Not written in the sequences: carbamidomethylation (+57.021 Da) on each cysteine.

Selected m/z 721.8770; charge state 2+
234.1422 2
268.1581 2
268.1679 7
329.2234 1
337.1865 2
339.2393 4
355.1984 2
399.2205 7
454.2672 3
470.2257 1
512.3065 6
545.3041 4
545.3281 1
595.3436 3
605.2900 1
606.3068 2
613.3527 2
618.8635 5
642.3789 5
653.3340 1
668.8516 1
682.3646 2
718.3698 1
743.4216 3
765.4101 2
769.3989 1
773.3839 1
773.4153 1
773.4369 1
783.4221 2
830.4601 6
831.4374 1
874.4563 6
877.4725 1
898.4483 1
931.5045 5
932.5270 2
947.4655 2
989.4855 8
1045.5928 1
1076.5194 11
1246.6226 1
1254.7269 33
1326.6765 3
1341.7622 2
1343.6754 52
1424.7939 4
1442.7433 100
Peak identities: 545.3041 y4; 773.4153 y6; 874.4563 y7; 989.4855 y8; 1076.5194 y9; 1246.6226 y11; 1343.6754 y12; 268.1679 b3; 454.2672 b5; 769.3989 b8; 898.4483 b9; 1326.6765 y12-NH3; 1442.7433 parent; 355.1984 internal PAVS; 470.2257 internal PAVSD
Likeliest peptide: VPAVSDTVEQLER 0.99
Mods: none | Formula: C61H103N17O23 | Monoisotopic mass: 1441.7413 Da | Species: Saccharomyces cerevisiae

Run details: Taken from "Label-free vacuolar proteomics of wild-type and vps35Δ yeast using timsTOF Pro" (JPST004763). Sample from Saccharomyces cerevisiae. Sample conditions: strain: BY4741; material: isolated vacuoles; genotype: vps35 deletion; time: stationary phase. Digest: trypsin. MS instrument: timsTOF Pro.